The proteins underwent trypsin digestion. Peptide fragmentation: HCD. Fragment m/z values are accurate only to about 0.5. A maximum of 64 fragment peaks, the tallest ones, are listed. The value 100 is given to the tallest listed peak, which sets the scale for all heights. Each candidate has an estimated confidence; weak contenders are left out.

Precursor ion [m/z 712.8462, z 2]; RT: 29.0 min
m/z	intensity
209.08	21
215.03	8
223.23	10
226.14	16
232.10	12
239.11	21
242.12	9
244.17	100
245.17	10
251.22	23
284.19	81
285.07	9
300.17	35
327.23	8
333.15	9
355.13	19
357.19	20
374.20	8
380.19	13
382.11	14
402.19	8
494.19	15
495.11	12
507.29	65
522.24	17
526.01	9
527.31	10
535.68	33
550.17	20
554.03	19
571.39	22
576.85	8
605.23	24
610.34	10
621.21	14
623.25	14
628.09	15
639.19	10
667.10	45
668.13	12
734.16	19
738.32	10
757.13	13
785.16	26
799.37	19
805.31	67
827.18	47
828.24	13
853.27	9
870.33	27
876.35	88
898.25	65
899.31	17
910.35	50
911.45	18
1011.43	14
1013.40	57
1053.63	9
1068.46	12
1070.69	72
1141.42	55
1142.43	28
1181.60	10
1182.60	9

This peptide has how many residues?
13 residues.

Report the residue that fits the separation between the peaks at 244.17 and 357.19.
Spacing 113.02 -> leucine or isoleucine (L/I), residue mass 113.08.

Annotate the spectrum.
y2 +PK 244.17 | y3 +L 357.19 | y4 +H 494.19 | y5 +E 623.25 | y6 +D 738.32 | y7 +D 853.27 | y8 +G 910.35 | y9^2+ +C[Carbamidomethyl] 535.68 | y10 +A 1141.42 | y10^2+ 571.39 | b3 +GII 284.19 | b4 +A 355.13 | b10 1068.46 | b11 +L 1181.60 | y2-H2O 226.14 | a4 327.23 | y8 13C 911.45 | y10 13C 1142.43 | b11 13C 1182.60

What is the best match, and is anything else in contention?
GIIAC[Carbamidomethyl]GDDEHLPK
Certainty: confident, 99%
Next best: none close

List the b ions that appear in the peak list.
b3, b4, b10 and b11.